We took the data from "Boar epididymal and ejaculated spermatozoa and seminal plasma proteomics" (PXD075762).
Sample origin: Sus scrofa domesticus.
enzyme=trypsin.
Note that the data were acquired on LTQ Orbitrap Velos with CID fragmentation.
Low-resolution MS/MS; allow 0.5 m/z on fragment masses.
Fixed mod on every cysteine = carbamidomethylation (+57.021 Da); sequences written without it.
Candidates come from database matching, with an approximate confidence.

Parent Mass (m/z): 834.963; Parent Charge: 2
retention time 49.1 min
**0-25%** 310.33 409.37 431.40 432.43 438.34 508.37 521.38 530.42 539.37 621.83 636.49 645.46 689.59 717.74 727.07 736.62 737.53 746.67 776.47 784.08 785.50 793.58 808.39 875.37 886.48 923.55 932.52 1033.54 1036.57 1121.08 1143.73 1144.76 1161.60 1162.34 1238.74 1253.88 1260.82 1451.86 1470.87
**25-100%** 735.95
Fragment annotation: 409.37 = b4, 431.40 = y4, 432.43 = y4 isotope, 438.34 = y8²⁺, 530.42 = y5, 621.83 = y12-H2O²⁺, 636.49 = b6, 645.46 = y6, 727.07 = y14-H2O²⁺, 735.95 = y14²⁺, 737.53 = b7, 746.67 = y7, 785.50 = y15²⁺, 923.55 = b9, 932.52 = y9, 1033.54 = y10, 1143.73 = y11-H2O, 1144.76 = y11-NH3, 1161.60 = y11, 1238.74 = b12, 1260.82 = y12, 1451.86 = b14
Interpretation: VVPLVQTGETDVNVAK, 0.99
PTMs: none; Chemical formula: C73H125N19O25; Calculated mass: 1667.9094 Da; Precursor neutral mass: 1667.911 Da; Stretches of unproven order: P3-L4, N13-V14, A15-K16